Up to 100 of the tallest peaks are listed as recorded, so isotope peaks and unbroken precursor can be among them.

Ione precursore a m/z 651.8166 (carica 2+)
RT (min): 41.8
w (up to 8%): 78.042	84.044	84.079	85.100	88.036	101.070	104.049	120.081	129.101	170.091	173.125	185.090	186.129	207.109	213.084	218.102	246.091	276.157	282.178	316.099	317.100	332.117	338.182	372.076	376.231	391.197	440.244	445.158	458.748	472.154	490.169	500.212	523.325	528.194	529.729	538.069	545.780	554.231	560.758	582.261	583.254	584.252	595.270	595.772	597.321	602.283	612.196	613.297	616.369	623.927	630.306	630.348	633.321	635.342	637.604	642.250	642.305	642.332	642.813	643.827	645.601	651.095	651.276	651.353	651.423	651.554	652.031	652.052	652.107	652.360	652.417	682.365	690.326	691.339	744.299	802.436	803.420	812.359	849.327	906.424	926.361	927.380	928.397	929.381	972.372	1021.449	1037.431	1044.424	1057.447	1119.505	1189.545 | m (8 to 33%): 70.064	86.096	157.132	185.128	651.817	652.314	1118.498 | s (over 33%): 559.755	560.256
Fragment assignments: y2 (276.157), y5 (633.321), y6 (690.326), y7 (803.420), y8 (906.424), y9 (1021.449), y10 (1118.498), y10++ (559.755), y11 (1189.545), y11++ (595.270), b2 (185.128), b3 (282.178), b5 (500.212), b6 (613.297), b9 (928.397), y1-H2O (129.101), a2 (157.132), p-H2O++ (642.813), p++ (651.817), Imm-P (70.064), Imm-E-H2O (84.044), Imm-K-NH3 (84.079), Imm-L/I (86.096), y10++ iso1 (560.256), y10++ iso2 (560.758), y11++ iso1 (595.772), y10 iso1 (1119.505)
Sequences that fit:
1. IAPDCIGEEVEK (confidence 99%)
Modified residues: none
Molecular formula: C55H91N13O21S
Theoretical neutral mass: 1301.6173 Da
Precursor mass error: +1.0 ppm
Intensity explained: 67%
Cleavages seen: 9 of 11
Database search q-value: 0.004
Protein: Phosphoglycerate kinase (L484_003013, W9QWX1)
Protein positions: 94-105
Residues the ladder does not order: E11-K12

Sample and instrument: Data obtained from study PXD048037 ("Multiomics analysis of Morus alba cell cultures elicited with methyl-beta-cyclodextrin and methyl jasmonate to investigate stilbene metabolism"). Species sampled: Morus alba. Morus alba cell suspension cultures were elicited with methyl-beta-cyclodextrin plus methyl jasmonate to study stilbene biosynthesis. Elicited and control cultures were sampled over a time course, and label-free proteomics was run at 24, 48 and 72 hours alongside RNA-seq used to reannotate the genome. Conditions of this sample: material: suspension culture cells; extract: total protein, phenol extraction, tryptic digest. The proteins underwent trypsin digestion. These are CID spectra acquired on 6550 iFunnel Q-TOF LC/MS.